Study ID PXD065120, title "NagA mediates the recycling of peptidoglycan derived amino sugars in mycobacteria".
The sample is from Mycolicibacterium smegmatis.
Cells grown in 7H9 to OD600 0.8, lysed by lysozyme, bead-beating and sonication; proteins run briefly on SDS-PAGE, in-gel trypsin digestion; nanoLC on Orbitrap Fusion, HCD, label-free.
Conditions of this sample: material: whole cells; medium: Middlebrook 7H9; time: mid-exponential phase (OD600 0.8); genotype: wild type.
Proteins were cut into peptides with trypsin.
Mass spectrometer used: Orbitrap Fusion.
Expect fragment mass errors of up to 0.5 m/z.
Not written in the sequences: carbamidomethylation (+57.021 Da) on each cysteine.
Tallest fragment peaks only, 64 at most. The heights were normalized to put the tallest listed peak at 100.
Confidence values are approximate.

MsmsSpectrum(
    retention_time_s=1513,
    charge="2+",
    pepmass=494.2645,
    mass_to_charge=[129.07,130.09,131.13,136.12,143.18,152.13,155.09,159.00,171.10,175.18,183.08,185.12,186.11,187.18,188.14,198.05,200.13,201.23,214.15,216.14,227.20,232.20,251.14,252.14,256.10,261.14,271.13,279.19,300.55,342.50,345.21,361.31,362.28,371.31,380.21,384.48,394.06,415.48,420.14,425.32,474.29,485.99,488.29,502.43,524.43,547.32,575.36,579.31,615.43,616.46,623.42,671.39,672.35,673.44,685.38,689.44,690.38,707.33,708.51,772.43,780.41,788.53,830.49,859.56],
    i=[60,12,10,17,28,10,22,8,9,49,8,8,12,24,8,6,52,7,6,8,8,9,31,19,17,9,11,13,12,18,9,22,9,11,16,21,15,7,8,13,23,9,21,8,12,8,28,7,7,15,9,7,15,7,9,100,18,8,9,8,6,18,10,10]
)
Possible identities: {"GAAVNTLGER": "99%"}
Modified residues: none | Calculated mass: 986.5145 Da | Mass error: -0.1 ppm | Bonds covered: 7 of 9 | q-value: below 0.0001 | From protein: Iron-sulfur-binding reductase (MSMEI_0673, I7FE09) | Location: 178-187 | Species: Mycolicibacterium smegmatis | Order not shown by the fragments: G1-A2, G8-E9
Annotated peaks: 175.18 y1 | 361.31 y3 | 474.29 y4 | 575.36 y5 | 689.44 y6 | 345.21 y6(2+) | 788.53 y7 | 859.56 y8 | 129.07 b2 | 200.13 b3 | 671.39 y6-18 | 672.35 y6-17 | 183.08 b3-17 | 673.44 y6-17+i | 690.38 y6+i